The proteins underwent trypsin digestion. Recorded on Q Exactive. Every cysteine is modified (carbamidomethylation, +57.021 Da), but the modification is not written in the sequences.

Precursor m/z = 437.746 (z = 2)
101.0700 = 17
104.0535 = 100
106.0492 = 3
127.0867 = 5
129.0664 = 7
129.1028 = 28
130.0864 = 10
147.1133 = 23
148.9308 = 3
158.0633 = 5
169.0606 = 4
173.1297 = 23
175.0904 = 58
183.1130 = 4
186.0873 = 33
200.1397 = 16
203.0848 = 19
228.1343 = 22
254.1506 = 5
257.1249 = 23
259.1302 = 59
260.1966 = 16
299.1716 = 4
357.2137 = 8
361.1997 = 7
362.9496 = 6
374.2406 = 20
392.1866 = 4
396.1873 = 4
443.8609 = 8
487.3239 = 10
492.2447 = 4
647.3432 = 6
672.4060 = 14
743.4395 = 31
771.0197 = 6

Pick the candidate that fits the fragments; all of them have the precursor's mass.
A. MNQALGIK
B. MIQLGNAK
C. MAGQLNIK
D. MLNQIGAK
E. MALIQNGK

C, namely MAGQLNIK. b and y ion matches: 3 for A, 2 for B, 7 for C, 2 for D and 4 for E.

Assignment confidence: confident
Matched peaks:
- 101.0700: immonium Q
- 104.0535: immonium M
- 129.0664: int AG
- 129.1028: y1-H2O
- 130.0864: y1-NH3
- 147.1133: y1
- 175.0904: a2
- 186.0873: int GQ
- 200.1397: int LN-CO
- 203.0848: b2
- 228.1343: int LN
- 257.1249: int AGQ
- 260.1966: y2
- 299.1716: int GQL
- 357.2137: y3-NH3
- 374.2406: y3
- 487.3239: y4
- 672.4060: y6
- 743.4395: y7